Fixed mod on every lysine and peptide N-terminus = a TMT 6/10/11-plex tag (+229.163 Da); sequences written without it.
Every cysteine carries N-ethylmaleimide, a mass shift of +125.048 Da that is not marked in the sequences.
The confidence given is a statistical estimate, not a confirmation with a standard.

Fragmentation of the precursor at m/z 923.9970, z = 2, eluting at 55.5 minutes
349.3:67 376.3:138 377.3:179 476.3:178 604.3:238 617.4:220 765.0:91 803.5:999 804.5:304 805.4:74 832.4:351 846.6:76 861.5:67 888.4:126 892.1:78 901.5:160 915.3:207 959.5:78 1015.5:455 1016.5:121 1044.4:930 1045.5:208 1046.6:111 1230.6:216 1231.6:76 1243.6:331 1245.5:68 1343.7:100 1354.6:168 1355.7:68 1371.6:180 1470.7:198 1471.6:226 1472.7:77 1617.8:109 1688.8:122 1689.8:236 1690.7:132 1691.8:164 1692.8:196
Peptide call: FVQCPDGELQK
Confidence: very high
Cleavages seen: 8 of 10; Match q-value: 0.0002; From protein: RuvB-like 2 (Ruvbl2, Q9WTM5); Residues: 224-234; Species: Mus musculus; Precursor neutral mass: 1845.979 Da; Order taken from the database: P5-D6, G7-E8
Labelled peaks:
ion	m/z
a1	349.3
y1	376.3
b1	377.3
b2	476.3
b3	604.3
y3	617.4
y5	803.5
y5 iso1	804.5
b4	832.4
y6-NH3 or a5	901.5
p-H2O++	915.3
y7	1015.5
y7 iso1	1016.5
b6	1044.4
b6 iso1	1045.5
b8	1230.6
b8 iso1	1231.6
y8	1243.6
b9	1343.7
y9-NH3	1354.6
y9-NH3 iso1	1355.7
y9	1371.6
y10	1470.7
b10	1471.6
b10 iso1	1472.7

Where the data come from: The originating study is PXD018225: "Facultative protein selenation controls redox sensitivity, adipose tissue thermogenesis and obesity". The sample material stems from Mus musculus. Peptides were generated by digestion with trypsin. Instrument used: LTQ Orbitrap Velos. Fragmentation used: CID. Expect fragment mass errors of up to 0.5 m/z.